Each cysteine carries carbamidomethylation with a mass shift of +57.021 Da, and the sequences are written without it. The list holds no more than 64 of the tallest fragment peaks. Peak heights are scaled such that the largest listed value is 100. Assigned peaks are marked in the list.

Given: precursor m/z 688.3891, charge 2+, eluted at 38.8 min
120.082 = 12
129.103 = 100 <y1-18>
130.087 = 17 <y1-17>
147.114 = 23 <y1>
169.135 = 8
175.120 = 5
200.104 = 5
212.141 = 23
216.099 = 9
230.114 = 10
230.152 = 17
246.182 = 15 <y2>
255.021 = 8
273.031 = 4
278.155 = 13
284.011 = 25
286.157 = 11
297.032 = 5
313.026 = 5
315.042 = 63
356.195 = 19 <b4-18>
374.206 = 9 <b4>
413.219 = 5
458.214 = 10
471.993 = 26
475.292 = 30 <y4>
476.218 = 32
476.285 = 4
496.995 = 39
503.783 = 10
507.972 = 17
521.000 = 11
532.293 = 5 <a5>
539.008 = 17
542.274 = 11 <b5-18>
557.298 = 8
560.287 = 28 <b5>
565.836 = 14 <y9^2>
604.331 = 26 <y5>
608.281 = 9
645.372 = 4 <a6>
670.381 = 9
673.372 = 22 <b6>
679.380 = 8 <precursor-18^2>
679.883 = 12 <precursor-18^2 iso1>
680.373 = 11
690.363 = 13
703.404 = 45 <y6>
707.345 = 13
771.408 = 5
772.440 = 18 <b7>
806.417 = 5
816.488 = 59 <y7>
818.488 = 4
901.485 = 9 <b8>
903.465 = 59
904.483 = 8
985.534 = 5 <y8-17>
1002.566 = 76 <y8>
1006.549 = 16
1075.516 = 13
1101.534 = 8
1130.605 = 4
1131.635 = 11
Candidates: {"SGTKWLVETQVK": "confident, 99%"}
Monoisotopic mass: 1374.7507 Da; Mass error: +9.4 ppm; Matched intensity: 49%; Protein match: Protein PIMREG (PIMREG, Q9BSJ6); Species: Homo sapiens; Observed mass: 1374.764 Da

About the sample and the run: The sample originates from Homo sapiens. Fragmentation by HCD.